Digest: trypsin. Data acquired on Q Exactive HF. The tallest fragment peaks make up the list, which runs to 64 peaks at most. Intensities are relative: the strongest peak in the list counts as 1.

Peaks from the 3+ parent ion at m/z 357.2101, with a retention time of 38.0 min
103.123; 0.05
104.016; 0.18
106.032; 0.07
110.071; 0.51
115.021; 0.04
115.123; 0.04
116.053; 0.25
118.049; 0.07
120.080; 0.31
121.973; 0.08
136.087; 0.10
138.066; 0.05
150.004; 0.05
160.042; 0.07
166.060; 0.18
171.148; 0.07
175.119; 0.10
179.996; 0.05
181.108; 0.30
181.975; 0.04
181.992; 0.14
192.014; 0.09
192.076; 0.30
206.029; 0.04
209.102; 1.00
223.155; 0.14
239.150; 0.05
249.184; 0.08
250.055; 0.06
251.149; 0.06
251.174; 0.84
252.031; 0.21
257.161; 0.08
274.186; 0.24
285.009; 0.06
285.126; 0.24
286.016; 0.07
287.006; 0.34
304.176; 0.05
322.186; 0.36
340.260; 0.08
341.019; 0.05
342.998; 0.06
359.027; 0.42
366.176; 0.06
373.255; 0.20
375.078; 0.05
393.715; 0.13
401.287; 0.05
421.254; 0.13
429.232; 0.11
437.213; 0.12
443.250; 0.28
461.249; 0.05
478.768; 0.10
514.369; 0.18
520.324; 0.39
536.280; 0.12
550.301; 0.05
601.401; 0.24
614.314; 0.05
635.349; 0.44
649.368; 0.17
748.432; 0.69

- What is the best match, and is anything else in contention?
  LAHIDFVRV (0.99)

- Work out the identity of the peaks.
  748.432 (y6) | 110.071 (immonium H) | 635.349 (y5) | 520.324 (y4) | 322.186 (b3) | 120.080 (immonium F) | 443.250 (y7(2+)) | 274.186 (y2) | 373.255 (y3) | 437.213 (int. AHID) | 478.768 (y8(2+)) | 257.161 (y2-NH3) | 366.176 (int. HID) | 550.301 (b5) | 304.176 (b3-H2O)

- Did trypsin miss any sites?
  1 left uncut: after R8.

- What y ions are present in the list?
  y2, y3, y4, y5, y6, y7 and y8.

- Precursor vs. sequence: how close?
  Against the calculated m/z of 357.2099, the error is +0.4 ppm.